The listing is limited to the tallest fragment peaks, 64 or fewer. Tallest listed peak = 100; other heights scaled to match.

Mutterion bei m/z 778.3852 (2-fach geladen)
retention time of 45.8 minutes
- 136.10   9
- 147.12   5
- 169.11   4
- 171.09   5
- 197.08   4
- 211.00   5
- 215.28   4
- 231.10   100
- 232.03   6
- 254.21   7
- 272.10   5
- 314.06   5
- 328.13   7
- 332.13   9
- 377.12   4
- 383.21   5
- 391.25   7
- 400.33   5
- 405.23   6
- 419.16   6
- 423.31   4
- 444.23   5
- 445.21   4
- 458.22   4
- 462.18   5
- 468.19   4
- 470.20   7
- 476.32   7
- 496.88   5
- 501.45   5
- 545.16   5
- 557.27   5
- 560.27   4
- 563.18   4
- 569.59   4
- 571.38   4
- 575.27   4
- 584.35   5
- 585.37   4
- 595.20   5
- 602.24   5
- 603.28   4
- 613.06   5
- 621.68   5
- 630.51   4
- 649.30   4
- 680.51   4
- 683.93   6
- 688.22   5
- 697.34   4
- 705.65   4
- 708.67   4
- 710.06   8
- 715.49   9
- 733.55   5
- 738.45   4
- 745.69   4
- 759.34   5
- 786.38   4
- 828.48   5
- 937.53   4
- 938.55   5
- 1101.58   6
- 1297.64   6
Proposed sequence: ISAFVGGTLAYGSTPD 99%
Mass error: -0.5 ppm; Matched intensity: 43%; Cleavages seen: 6 of 15; Organism: Ruminiclostridium cellulolyticum; Observed mass: 1554.756 Da; Peptide ends: one end was not made by the enzyme; Residues the ladder does not order: I1-A3, F4-G6, G7-T8, L9-Y11, G12-S13, P15-D16
Fragment ions: immonium Y (136.10), y2 (231.10), b3-H2O (254.21), b3 (272.10), y3-H2O (314.06), y3 (332.13), a4 (391.25), y5-H2O (458.22), y5 (476.32), b6-H2O (557.27), b6 (575.27), b8-H2O (715.49), b8 (733.55), b9-H2O (828.48)

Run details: Sample details: organism: Ruminiclostridium cellulolyticum + Desulfovibrio vulgaris + Methanospirillum hungatei + Methanosaeta concilii; strain: H10 + Hildenborough + JF-1 + GP6; material: cells (quad-culture cell pellet); medium: modified VM medium with 10 g/L cellulose. The digestion used trypsin. Recorded with HCD fragmentation (instrument: LTQ Orbitrap Elite). Fragments were measured at unit resolution, so match them within 0.5 m/z.